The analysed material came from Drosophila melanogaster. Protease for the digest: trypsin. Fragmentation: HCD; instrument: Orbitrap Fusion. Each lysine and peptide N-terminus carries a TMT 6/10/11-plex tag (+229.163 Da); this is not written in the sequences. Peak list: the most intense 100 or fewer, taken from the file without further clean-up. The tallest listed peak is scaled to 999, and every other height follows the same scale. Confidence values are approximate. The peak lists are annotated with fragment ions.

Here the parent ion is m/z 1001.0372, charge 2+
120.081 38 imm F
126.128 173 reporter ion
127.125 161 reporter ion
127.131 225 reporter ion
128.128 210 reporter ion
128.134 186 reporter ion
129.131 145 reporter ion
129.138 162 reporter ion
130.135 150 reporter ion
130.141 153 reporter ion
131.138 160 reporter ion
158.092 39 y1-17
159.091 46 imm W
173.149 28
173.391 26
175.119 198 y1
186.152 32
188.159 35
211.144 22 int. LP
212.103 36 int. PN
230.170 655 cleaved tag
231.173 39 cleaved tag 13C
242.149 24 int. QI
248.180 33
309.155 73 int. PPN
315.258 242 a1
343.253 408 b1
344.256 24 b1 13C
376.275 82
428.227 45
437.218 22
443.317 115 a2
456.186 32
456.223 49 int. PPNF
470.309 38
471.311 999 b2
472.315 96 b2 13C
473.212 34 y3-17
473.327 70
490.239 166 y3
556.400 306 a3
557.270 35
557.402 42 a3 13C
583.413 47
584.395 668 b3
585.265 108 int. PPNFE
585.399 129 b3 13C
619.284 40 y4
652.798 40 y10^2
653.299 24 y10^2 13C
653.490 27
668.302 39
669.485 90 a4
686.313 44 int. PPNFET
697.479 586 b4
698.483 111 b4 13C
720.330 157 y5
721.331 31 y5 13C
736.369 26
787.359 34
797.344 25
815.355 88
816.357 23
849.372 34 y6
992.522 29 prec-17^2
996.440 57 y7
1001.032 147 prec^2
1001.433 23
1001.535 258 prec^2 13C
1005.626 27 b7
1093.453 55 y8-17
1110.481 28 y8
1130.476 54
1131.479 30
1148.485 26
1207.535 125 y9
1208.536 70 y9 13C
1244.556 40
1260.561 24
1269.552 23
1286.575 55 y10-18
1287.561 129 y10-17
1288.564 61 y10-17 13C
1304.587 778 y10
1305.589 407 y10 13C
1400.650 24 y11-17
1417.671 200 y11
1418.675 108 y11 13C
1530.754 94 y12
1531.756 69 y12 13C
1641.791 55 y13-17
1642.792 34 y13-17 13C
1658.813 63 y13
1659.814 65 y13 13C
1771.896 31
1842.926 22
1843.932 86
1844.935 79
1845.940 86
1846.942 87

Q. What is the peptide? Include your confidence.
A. LQILPPNFETEWER
Chance of being right: 99%

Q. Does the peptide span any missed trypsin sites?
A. Zero.

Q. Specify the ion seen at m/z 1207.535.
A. What appears at m/z 1207.535 is y9, namely the last 9 residues (PNFETEWER), charge 1+.